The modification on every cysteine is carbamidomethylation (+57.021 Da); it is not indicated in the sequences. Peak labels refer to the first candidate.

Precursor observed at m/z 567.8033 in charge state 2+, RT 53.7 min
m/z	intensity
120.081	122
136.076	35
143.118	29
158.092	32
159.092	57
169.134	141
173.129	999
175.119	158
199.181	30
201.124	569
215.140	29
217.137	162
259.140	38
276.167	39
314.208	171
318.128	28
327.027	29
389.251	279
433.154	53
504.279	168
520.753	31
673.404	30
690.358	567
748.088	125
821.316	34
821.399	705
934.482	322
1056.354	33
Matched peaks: 175.119 = y1 +R; 276.167 = y2 +T; 389.251 = y3 +L; 504.279 = y4 +D; 690.358 = y5 +W; 821.399 = y6 +M; 934.482 = y7 +I; 201.124 = b2 +SL; 314.208 = b3 +I; 158.092 = y1-17; 259.140 = y2-17; 173.129 = a2; 215.140 = int. LT; 318.128 = int. MW; 433.154 = int. MWD; 159.092 = imm(W)
Peptide call: SLIMWDLTR
Conf.: 99%
Chemical formula: C51H83N13O14S
Theoretical neutral mass: 1133.5903 Da
Precursor error: +1.5 ppm
Explained intensity: 84%
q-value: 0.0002
Neutral mass: 1133.592 Da
Order not fixed by the main ion series: S1-L2

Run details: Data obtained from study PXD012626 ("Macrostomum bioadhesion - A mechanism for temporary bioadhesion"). Sample source (organism): Macrostomum lignano. Sample conditions: strain: DV1; material: tail tissue; extract: deglycosylated. The digesting enzyme was trypsin. The measurements used Q Exactive as the mass spectrometer and HCD for fragmentation.